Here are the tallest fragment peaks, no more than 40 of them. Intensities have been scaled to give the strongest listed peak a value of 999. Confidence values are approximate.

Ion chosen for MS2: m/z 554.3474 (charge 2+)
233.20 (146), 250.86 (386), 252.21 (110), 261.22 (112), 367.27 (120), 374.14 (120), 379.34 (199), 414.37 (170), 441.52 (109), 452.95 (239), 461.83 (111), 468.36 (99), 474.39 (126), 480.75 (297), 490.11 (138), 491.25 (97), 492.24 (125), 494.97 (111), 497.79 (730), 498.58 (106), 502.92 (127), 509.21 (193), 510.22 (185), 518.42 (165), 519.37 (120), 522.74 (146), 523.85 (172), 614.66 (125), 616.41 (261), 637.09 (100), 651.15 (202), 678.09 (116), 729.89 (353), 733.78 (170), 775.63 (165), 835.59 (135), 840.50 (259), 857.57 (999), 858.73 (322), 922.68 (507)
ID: LHKLLEK[Acetyl]GK (prob. 0.95); or LHKLLEKGK[Acetyl] (prob. 0.05)
Calculated monoisotopic mass: 1106.6812 Da; Error: -0.8 ppm; Bonds covered: 6 of 8
Peak annotations, taking the likeliest candidate:
233.20 146 b_2-H2O
250.86 386 n/a
252.21 110 y_4++
261.22 112 n/a
367.27 120 n/a
374.14 120 y_3
379.34 199 b_3
414.37 170 n/a
441.52 109 n/a
452.95 239 n/a
461.83 111 n/a
468.36 99 n/a
474.39 126 b_4-H2O
480.75 297 n/a
490.11 138 n/a
491.25 97 n/a
492.24 125 b_4
494.97 111 n/a
497.79 730 y_8++
498.58 106 n/a
502.92 127 n/a
509.21 193 n/a
510.22 185 n/a
518.42 165 n/a
519.37 120 n/a
522.74 146 n/a
523.85 172 n/a
614.66 125 n/a
616.41 261 y_5
637.09 100 n/a
651.15 202 n/a
678.09 116 n/a
729.89 353 n/a
733.78 170 n/a
775.63 165 n/a
835.59 135 n/a
840.50 259 y_7-NH3
857.57 999 y_7
858.73 322 y_7 iso1
922.68 507 n/a

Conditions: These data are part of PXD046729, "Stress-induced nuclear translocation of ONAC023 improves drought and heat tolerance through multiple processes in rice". The sample under study is from Oryza sativa. The sample: strain: Zhonghua 11 (japonica); material: seedlings; extract: anti-FLAG immunoprecipitation, in-gel trypsin digest. The instrument in this experiment was LTQ Orbitrap Velos. Fragments were measured at unit resolution, so match them within 0.5 m/z.